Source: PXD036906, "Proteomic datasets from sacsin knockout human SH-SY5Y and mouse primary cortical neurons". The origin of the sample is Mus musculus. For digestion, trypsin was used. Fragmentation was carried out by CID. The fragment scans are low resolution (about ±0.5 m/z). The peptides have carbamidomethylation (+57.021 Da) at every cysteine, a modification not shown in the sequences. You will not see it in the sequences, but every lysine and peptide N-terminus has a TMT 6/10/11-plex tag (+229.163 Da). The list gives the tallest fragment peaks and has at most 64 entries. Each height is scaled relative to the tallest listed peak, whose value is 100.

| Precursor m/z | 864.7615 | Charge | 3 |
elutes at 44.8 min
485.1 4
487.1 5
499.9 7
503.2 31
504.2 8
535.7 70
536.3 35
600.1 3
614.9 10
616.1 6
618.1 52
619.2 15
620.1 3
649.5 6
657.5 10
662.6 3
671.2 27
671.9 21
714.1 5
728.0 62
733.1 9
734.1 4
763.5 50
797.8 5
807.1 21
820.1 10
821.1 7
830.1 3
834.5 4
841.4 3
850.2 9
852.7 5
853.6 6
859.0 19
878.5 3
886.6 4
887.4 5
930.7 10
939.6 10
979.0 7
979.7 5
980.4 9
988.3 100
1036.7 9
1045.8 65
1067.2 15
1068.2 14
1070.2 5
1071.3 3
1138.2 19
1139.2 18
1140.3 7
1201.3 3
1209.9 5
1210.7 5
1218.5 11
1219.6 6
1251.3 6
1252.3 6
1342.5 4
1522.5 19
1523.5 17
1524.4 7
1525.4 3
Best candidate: MVRPNQDGTLIASCSN[Deamidated]DQTVR
Chance of being right: 0.98
Other contenders: none
PTMs: deamidation on N16
Elemental formula: C102[13C]4H179N32[15N]O38S2
Theoretical neutral mass: 2591.2635 Da
Matched intensity: 73%
Taxon: Mus musculus
Measured neutral mass: 2591.263 Da
Peak annotations:
mz,ion
485.1,y4-H2O
503.2,y4
504.2,y4 isotope
535.7,b7^2+
600.1,y5-H2O
614.9,b9^2+
618.1,y5
619.2,y5 isotope
671.2,b10^2+
728.0,b11^2+
733.1,y6
734.1,y6 isotope
763.5,b12^2+
797.8,b13-H2O^2+
807.1,b13^2+
820.1,y7
821.1,y7 isotope
859.0,precursor-H2O^3+
930.7,b15^2+
980.4,y8 or y18-NH3^2+
988.3,b16^2+
1036.7,b17-H2O^2+ or b17-NH3^2+
1045.8,b17^2+
1067.2,y9
1070.2,b7
1071.3,b7 isotope
1138.2,y10
1251.3,y11
1252.3,y11 isotope
1522.5,y14
1523.5,y14 isotope